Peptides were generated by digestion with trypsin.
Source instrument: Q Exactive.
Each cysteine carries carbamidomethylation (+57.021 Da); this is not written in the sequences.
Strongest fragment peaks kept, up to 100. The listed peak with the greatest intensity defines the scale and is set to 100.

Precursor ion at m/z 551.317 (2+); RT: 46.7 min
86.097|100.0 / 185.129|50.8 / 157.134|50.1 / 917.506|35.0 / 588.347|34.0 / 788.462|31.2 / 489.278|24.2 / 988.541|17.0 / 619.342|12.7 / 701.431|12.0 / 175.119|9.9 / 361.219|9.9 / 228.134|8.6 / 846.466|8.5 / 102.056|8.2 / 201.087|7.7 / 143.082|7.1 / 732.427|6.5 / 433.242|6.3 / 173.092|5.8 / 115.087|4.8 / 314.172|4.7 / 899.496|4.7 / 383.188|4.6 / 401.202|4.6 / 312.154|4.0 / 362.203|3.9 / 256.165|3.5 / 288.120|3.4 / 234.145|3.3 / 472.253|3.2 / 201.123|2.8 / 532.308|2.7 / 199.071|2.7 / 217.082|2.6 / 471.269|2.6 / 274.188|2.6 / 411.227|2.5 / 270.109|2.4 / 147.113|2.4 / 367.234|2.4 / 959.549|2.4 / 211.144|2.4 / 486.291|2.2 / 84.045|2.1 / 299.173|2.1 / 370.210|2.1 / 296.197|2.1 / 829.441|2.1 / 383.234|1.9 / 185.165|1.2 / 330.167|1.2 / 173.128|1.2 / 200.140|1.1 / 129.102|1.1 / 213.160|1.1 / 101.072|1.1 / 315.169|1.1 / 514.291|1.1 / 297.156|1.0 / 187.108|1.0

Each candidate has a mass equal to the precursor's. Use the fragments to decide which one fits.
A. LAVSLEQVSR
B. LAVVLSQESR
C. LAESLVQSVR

Option: C; peptide: LAESLVQSVR.

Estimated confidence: 99%
Marked peaks:
Imm-E-18 84.045
Imm-L/I 86.097
Imm-Q 101.072
Imm-E 102.056
a_2 157.134
internal AE-28 173.092
internal SL-28 173.128
y_1 175.119
b_2 185.129
internal LV-28 185.165
internal SV 187.108
internal ES-18 199.071
internal VQ-28 200.140
internal AE 201.087
internal SL 201.123
internal LV 213.160
internal ES 217.082
internal VQ 228.134
internal AES-18 270.109
y_2 274.188
internal AES 288.120
internal VQS-18 297.156
internal ESL-18 312.154
b_3 314.172
internal VQS 315.169
internal ESL 330.167
y_3 361.219
b_4-18 383.188
b_4 401.202
y_4-18 471.269
y_4-17 472.253
a_5 486.291
y_4 489.278
b_5 514.291
y_5 588.347
y_6 701.431
y_7 788.462
y_8-18 899.496
y_8 917.506
y_9 988.541
Probably co-isolated: AALNLSVAGASK/2 at m/z 551.32, with b_2 143.082, y_1 147.113, y_2 234.145, b_3 256.165, y_4 362.203, b_4 370.210, y_5 433.242, y_6 532.308, y_7 619.342, y_8 732.427, y_9 846.466, y_10 959.549